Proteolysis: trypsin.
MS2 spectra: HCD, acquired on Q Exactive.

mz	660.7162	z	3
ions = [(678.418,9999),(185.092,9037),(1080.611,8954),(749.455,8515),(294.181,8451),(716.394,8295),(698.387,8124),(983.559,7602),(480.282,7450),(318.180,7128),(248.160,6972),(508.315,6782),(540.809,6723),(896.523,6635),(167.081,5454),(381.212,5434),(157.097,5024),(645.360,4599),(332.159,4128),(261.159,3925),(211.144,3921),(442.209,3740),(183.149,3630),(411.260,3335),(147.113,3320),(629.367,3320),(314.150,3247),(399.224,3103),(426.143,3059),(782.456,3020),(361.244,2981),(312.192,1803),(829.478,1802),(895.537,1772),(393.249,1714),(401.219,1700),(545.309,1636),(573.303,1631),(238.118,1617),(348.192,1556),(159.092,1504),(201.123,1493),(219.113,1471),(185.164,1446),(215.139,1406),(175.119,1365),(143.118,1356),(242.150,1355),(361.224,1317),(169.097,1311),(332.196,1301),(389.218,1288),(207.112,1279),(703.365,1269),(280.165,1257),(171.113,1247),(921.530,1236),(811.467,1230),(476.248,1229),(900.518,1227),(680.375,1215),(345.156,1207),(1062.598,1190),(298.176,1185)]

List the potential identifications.
SPITVFAIAPSFAGIFLTK, 0.99

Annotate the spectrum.
143.118: internal GI-28 | 147.113: y1 | 157.097: a2 | 167.081: b2-18 | 169.097: internal AP | 171.113: internal GI | 183.149: internal PI-28 | 185.092: b2 | 201.123: internal TV | 211.144: internal PI | 215.139: internal IT | 219.113: internal FA | 242.150: internal AGI | 248.160: y2 | 261.159: internal IF | 280.165: b3-18 | 294.181: internal PIT-18 | 298.176: b3 | 312.192: internal PIT | 314.150: internal PSF-18 | 318.180: internal VFA | 332.159: internal PSF | 332.196: internal FAI | 348.192: internal TVF | 361.244: y3 | 381.212: b4-18 | 389.218: internal FAGI | 399.224: b4 | 411.260: internal PITV | 480.282: b5-18 | 508.315: y4 | 540.809: y10(2+) | 573.303: internal PSFAGI | 629.367: internal PITVFA | 645.360: b6 | 678.418: y6 | 698.387: b7-18 | 716.394: b7 | 749.455: y7 | 782.456: y15-18(2+) | 811.467: b8-18 | 829.478: b8 | 896.523: y8 | 900.518: b9 | 983.559: y9 | 1062.598: y10-18 | 1080.611: y10

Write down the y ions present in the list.
y1, y2, y3, y4, y6, y7, y8, y9 and y10.